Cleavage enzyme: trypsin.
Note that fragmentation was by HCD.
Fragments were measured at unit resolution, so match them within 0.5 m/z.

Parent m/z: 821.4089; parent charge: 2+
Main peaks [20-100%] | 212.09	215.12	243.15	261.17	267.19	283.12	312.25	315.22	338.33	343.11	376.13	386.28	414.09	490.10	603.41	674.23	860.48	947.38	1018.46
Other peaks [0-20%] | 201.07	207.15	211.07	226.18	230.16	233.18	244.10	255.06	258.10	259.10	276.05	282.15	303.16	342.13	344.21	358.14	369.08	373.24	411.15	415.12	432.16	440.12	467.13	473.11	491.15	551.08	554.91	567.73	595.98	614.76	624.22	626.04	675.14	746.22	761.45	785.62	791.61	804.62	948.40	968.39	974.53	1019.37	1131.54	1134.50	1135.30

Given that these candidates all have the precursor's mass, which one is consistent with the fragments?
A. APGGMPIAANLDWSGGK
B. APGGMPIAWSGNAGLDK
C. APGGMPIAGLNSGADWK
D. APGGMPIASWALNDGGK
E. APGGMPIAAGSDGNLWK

D.

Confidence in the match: 99%
Marked peaks: 226.18 = b3 | 243.15 = y3-H2O | 255.06 = a4 | 261.17 = y3 | 283.12 = b4 | 358.14 = y4-H2O | 376.13 = y4 | 414.09 = b5 | 415.12 = b5 13C | 473.11 = y5-NH3 | 490.10 = y5 | 603.41 = y6 | 614.76 = y12^2 | 624.22 = b7 | 674.23 = y7 | 675.14 = y7 13C | 860.48 = y8 | 947.38 = y9 | 948.40 = y9 13C | 968.39 = b10 | 1018.46 = y10 | 1019.37 = y10 13C | 1131.54 = y11 | 1134.50 = b12-H2O | 1135.30 = b12-H2O 13C